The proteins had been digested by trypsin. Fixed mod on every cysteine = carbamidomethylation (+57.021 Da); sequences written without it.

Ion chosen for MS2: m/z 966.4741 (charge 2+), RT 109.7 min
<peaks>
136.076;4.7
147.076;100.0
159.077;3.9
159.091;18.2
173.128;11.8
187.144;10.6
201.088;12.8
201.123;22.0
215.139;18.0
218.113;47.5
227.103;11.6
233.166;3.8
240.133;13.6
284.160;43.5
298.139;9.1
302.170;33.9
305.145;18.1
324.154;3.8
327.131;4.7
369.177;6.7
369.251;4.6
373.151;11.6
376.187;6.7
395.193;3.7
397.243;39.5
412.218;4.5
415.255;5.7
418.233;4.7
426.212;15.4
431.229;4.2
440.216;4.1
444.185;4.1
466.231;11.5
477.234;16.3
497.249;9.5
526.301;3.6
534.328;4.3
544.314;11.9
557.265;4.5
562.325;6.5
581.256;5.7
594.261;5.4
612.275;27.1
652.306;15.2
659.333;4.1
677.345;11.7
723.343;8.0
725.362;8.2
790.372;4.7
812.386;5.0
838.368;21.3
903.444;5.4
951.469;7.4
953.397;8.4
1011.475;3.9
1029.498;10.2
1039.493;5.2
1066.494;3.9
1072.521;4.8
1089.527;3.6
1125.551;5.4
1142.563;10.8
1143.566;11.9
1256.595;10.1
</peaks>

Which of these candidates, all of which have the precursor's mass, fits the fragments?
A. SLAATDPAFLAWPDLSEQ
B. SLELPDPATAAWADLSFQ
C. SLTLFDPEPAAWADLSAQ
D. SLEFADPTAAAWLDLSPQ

C. Matched b and y ion counts: 2 for A, 2 for B, 13 for C and 3 for D.

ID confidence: 0.99
Ions assigned: y1 +Q at 147.076; y2 +A at 218.113; y3 +S at 305.145; y4 +L at 418.233; y7 +WAD at 790.372; y10 +PAA at 1029.498; b2 +SL at 201.123; b3 +T at 302.170; b4 +L at 415.255; b5 +F at 562.325; b6 +D at 677.345; b8 +PE at 903.444; b11 +PAA at 1142.563; y2-NH3 at 201.088; b3-H2O at 284.160; b4-H2O at 397.243; b5-H2O at 544.314; b6-H2O at 659.333; a2 at 173.128; a5 at 534.328; internal-SA at 159.077; internal-LT-CO at 187.144; internal-LT at 215.139; internal-PE at 227.103; internal-PAA at 240.133; internal-EPA at 298.139; internal-PEP at 324.154; internal-EPAA at 369.177; internal-WAD at 373.151; internal-LFD at 376.187; internal-PEPA at 395.193; internal-PAAW at 426.212; internal-AWAD at 444.185; internal-PEPAA at 466.231; internal-TLFD at 477.234; internal-PAAWA at 497.249; internal-PAAWAD at 612.275; internal-PEPAAW at 652.306; Imm-W at 159.091; b11 isotope at 1143.566